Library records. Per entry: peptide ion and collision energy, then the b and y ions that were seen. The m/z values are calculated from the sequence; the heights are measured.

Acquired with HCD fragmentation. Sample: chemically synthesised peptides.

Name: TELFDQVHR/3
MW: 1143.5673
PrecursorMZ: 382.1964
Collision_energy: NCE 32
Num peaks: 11
175.119 50 y1+
231.098 29 b2+
312.178 44 y2+
327.670 10 y5++
344.182 3 b3+
401.204 15 y6++
411.246 30 y3+
457.746 3 y7++
539.305 54 y4+
654.332 100 y5+
801.400 53 y6+

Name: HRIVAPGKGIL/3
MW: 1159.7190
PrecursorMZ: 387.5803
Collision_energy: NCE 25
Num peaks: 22
132.102 27 y1+
147.587 4 b2++
204.129 9 b3++
245.186 4 y2+
253.664 57 b4++
289.182 100 b5++
292.692 65 y6++
294.167 8 b2+
328.211 5 y7++
337.708 5 b6++
366.219 4 b7++
407.251 9 b3+
430.267 29 b8++
458.777 60 b9++
487.324 14 y5+
506.320 32 b4+
512.337 5 y10++
515.319 23 b10++
577.357 62 b5+
584.377 83 y6+
655.414 13 y7+
731.431 6 b7+

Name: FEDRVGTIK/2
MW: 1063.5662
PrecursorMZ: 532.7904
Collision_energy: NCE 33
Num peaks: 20
147.113 100 y1+
260.197 25 y2+
277.118 13 b2+
324.161 1 b5++
337.221 8 y6++
352.672 1 b6++
361.245 3 y3+
392.145 4 b3+
394.735 22 y7++
403.196 5 b7++
418.266 7 y4+
459.256 8 y8++
517.334 5 y5+
548.246 15 b4+
647.315 4 b5+
673.436 7 y6+
704.336 16 b6+
805.384 93 b7+
917.505 24 y8+
918.468 46 b8+